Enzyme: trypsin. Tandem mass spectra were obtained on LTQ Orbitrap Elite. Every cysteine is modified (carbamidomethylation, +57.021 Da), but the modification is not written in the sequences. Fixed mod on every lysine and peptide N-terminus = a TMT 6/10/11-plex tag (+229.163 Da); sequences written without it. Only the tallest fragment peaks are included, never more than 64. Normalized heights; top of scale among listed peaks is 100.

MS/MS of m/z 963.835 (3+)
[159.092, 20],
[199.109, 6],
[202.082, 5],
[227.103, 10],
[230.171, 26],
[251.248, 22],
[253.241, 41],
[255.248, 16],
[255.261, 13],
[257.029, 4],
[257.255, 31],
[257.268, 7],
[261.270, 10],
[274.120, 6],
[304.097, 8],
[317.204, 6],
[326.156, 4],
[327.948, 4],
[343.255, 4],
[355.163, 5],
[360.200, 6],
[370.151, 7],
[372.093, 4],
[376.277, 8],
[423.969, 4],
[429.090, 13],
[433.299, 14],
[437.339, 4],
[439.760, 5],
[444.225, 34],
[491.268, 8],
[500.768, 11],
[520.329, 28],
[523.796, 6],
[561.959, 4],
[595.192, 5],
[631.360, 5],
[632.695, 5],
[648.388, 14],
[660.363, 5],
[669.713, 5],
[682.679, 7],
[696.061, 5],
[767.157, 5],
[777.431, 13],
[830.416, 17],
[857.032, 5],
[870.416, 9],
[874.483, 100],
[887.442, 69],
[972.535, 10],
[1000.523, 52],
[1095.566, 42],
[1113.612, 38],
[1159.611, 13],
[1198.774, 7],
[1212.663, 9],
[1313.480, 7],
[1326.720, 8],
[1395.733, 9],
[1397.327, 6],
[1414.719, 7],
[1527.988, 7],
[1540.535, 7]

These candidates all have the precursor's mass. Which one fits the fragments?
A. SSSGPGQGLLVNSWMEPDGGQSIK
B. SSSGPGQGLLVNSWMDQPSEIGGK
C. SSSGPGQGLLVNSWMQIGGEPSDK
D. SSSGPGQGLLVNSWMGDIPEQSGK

Select D (SSSGPGQGLLVNSWMGDIPEQSGK). Matched b and y ions by option: 10 for A, 11 for B, 10 for C and 15 for D.

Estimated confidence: 99%
Peak assignments:
376.277	y1
433.299	y2
520.329	y3
648.388	y4
777.431	y5
874.483	y6
1159.611	y9
317.204	b1
491.268	b3
830.416	b7
887.442	b8
1000.523	b9
1113.612	b10
1212.663	b11
1326.720	b12
631.360	y4-17
870.416	b8-17
1395.733	b13-18
972.535	a9
199.109	internal PE-28
202.082	internal NS
227.103	internal PE
274.120	internal SW
304.097	internal MGD
355.163	internal PEQ
159.092	Imm-W
230.171	tag ion